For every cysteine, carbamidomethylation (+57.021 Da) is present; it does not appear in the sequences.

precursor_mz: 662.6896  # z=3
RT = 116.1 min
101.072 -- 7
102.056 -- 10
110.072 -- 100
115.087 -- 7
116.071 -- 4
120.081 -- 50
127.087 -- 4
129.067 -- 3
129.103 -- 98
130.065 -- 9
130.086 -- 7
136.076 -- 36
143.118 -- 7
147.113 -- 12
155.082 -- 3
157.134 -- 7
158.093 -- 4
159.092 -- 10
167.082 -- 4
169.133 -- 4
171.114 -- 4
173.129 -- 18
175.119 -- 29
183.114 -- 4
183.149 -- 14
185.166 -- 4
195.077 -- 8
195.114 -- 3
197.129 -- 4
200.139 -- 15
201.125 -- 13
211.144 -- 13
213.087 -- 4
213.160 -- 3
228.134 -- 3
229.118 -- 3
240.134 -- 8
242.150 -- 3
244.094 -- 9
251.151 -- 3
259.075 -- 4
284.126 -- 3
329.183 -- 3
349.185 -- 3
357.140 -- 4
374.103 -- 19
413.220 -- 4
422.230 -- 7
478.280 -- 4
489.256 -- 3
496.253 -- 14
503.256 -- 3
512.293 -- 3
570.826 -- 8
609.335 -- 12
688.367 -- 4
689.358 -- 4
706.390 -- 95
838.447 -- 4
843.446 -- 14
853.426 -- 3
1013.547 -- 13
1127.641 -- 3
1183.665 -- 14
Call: AKEM(ox)DLVGLGLHPLFSSR (confidence 0.99)
Mods: oxidation on M4
Bond coverage: 10 of 17
From protein: ATP-dependent RNA helicase DDX54 (DDX54, Q8TDD1)
Residues: 534-551
Protein's organism: Homo sapiens
Precursor neutral mass: 1985.047 Da
Order not shown by the fragments: A1-K2, M4-V7, G8-L9, G10-L11
Annotated peaks:
- 175.119: y(1)
- 349.185: y(3)
- 496.253: y(4)
- 609.335: y(5)
- 706.390: y(6)
- 843.446: y(7)
- 422.230: y(7)^2
- 1013.547: y(9)
- 1183.665: y(11)
- 200.139: b(2)
- 329.183: b(3)
- 689.358: b(13)^2
- 158.093: y(1)-NH3
- 688.367: y(6)-H2O
- 413.220: y(7)-H2O^2
- 183.114: b(2)-NH3
- 143.118: int GL-CO
- 171.114: int GL
- 183.149: int PL-CO
- 185.166: int LV-CO
- 201.125: int DL-CO
- 211.144: int PL
- 213.160: int LV
- 228.134: int GLG
- 229.118: int DL
- 251.151: int LH
- 102.056: E immonium
- 110.072: H immonium
- 120.081: F immonium

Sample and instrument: Sample: Homo sapiens. Sample details: strain: HUVEC (primary human umbilical vein endothelial cells); material: endothelial cells; treatment: interleukin 1-beta; extract: nuclear protein fraction; method: label-free DDA, Q Exactive. Proteins were cut into peptides with trypsin. Acquired with HCD fragmentation.